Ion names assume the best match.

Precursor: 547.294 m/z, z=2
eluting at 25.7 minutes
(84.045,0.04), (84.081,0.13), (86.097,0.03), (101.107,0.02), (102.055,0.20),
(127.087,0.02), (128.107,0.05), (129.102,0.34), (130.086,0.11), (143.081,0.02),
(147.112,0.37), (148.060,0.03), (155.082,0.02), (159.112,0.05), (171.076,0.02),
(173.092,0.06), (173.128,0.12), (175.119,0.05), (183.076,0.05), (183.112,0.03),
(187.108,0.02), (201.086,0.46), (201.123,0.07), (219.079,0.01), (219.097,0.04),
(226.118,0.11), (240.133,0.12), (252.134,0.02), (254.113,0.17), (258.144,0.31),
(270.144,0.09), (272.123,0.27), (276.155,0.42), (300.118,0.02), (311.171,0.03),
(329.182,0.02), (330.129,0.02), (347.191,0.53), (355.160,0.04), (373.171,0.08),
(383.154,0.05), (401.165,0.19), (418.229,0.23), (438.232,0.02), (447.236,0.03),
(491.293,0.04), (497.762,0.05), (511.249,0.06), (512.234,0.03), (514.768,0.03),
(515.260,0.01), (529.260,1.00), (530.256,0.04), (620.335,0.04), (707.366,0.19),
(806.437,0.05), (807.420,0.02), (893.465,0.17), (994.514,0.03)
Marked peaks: 84.045 is immonium E-H2O; 84.081 is immonium K-NH3; 101.107 is immonium K; 102.055 is immonium E; 173.128 is a2; 175.119 is y1; 183.112 is b2-H2O; 201.123 is b2; 270.144 is b3-H2O; 438.232 is y8-H2O^2+; 447.236 is y8^2+; 491.293 is y4; 497.762 is y9^2+; 620.335 is y5; 707.366 is y6; 806.437 is y7; 893.465 is y8; 994.514 is y9
Best hit: VTSVSESTKR
Match probability: 0.90
Molecular formula: C44H80N14O18
Monoisotopic mass: 1092.5775 Da
Bonds covered: 7 of 9
Observed mass: 1092.573 Da

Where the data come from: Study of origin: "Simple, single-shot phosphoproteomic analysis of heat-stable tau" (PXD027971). Organisms in this study: Macaca mulatta and Rattus norvegicus. The study develops an antibody-free, single-shot LC-MS/MS method to profile phosphorylation across the whole heat-stable tau protein, first in young versus aged rat frontal cortex and then in rhesus macaque prefrontal cortex. Macaques of different ages, young (<18 years) and aged (>18 years), including an aged animal with known low tau phosphorylation, were analysed. Each sample was run as total lysate and after TiO2 phosphopeptide enrichment, using either DTT or TCEP reduction. Recorded for this sample: material: dorsolateral prefrontal cortex; time: 19.5 years of age; age group: aged, low tau phosphorylation; extract: heat-stable fraction, total lysate (unenriched). Cleaved with trypsin. The mass spectrometer was Q Exactive.